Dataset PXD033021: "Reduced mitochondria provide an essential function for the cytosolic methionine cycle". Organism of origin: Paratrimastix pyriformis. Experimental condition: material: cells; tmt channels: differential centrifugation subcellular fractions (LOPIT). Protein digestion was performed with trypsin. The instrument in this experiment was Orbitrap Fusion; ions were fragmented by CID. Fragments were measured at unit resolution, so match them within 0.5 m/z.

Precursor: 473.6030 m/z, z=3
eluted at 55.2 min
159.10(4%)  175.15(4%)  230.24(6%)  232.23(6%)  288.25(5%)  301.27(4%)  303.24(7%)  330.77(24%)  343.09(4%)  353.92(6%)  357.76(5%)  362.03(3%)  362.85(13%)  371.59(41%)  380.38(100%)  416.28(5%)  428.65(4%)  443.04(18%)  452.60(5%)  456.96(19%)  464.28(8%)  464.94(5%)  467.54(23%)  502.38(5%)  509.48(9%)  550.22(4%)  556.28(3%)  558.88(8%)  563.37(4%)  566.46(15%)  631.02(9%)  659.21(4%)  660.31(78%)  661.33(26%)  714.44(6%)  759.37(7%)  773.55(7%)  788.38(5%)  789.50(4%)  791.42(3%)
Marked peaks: y1 +R at 175.15 | y3 +GA at 303.24 | y4 +L at 416.28 | y5 +F at 563.37 | y6 +P at 660.31 | y6++ at 330.77 | y7++ +K[+229.1629] at 509.48 | y8++ +N at 566.46 | y9++ +E at 631.02 | b2 +TG at 159.10 | b3 +E at 288.25 | b5 +NK[+229.1629] at 759.37 | b5++ at 380.38 | b7++ +PF at 502.38 | b8++ +L at 558.88 | b5-H2O++ or b5-NH3++ at 371.59 | p-H2O+++ at 467.54 | y6 isotope at 661.33
Match: TGENK[+229.1629]PFLGAR
Probability correct: 99%
Next best: none found
Modified residues: a TMT 6/10/11-plex tag on K5
Elemental formula: C60[13C]4H104N17[15N]O18
Calculated monoisotopic mass: 1417.7881 Da
Error: -0.6 ppm
Share of listed intensity explained: 72%
Observed mass: 1417.787 Da
Residues whose order the peaks leave open: T1-G2, G9-A10